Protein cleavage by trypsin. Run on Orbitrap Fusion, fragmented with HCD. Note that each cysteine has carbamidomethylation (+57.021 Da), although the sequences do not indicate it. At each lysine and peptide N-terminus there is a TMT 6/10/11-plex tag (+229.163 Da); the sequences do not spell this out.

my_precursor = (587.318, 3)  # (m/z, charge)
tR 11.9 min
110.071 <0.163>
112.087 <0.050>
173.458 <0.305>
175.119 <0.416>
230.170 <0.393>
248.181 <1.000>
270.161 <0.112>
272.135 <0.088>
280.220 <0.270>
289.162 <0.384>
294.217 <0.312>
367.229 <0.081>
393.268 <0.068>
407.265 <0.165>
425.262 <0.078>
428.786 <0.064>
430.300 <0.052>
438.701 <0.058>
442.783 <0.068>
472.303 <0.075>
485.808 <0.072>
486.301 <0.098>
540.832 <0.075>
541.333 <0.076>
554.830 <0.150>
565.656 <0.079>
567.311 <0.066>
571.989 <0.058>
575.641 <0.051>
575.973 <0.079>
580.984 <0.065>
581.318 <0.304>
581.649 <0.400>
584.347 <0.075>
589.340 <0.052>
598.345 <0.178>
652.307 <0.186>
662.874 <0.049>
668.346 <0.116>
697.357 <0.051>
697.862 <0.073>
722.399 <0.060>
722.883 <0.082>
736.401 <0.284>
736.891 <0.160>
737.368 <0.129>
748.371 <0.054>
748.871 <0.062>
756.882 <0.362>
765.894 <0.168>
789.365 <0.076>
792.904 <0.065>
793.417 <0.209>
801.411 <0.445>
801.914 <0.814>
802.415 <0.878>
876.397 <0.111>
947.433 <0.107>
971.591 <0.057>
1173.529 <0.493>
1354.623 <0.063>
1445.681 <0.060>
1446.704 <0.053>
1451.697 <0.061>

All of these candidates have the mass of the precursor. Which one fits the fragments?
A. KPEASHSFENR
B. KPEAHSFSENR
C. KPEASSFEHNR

Answer: A

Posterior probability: 0.99
Fragment ions: 175.119 is y1, 289.162 is y2, 652.307 is y5, 789.365 is y6, 876.397 is y7, 438.701 is y7++, 947.433 is y8, 1173.529 is y10, 294.217 is b1++, 407.265 is b3++, 442.783 is b4++, 971.591 is b5, 486.301 is b5++, 554.830 is b6++, 598.345 is b7++, 736.401 is b9++, 793.417 is b10++, 272.135 is y2-NH3, 589.340 is b7-H2O++, 662.874 is b8-H2O++, 581.318 is precursor-H2O+++, 581.649 is precursor-NH3+++, 110.071 is imm H, 112.087 is imm R-NH3, 230.170 is whole tag